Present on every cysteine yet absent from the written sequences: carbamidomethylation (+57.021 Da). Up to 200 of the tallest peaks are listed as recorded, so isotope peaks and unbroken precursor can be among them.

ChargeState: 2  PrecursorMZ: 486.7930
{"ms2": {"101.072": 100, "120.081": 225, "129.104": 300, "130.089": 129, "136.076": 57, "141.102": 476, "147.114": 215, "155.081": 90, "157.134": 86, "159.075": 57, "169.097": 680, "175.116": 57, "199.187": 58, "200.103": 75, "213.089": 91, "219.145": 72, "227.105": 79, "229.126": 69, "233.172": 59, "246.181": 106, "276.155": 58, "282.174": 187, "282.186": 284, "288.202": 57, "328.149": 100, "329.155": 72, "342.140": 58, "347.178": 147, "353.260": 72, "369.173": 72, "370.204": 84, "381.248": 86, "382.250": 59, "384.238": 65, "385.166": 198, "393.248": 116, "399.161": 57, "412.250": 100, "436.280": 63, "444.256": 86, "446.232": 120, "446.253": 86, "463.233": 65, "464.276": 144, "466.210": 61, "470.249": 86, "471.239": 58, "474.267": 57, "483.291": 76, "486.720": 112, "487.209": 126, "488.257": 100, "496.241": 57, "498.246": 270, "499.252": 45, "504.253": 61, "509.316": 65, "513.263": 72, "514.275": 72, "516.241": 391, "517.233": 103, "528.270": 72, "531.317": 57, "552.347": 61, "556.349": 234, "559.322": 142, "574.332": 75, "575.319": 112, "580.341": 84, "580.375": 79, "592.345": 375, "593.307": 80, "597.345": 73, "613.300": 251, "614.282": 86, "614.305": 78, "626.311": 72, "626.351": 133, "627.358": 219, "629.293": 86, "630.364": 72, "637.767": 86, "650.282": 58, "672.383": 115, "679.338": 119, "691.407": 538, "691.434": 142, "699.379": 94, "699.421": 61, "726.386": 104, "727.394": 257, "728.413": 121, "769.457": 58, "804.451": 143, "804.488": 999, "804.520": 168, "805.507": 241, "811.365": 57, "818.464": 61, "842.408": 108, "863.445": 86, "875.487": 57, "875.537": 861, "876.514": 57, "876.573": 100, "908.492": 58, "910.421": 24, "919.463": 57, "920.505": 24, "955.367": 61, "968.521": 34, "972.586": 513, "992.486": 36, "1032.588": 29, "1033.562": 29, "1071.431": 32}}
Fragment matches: imm. Q at 101.072 | imm. F at 120.081 | y1-H2O at 129.104 | a2 at 141.102 | y1 at 147.114 | b2 at 169.097 | y2 at 246.181 | b3 at 282.186 | b4 at 381.248 | y3 at 393.248 | b5 at 509.316 | a6 at 552.347 | y5-NH3 at 575.319 | b6 at 580.341 | y5 at 592.345 | y6 at 691.407 | y7 at 804.488 | y8 at 875.537 | precursor at 972.586
Candidate sequences:
  PALVQAFVK (almost certain)
Modifications: none
Molecular formula: C47H77N11O11
Monoisotopic mass: 971.5804 Da
Share of listed intensity explained: 40%
Bonds covered: 8 of 8
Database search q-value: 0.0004
Order taken from the database: none

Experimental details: The protease used was trypsin. MS used: Orbitrap Fusion.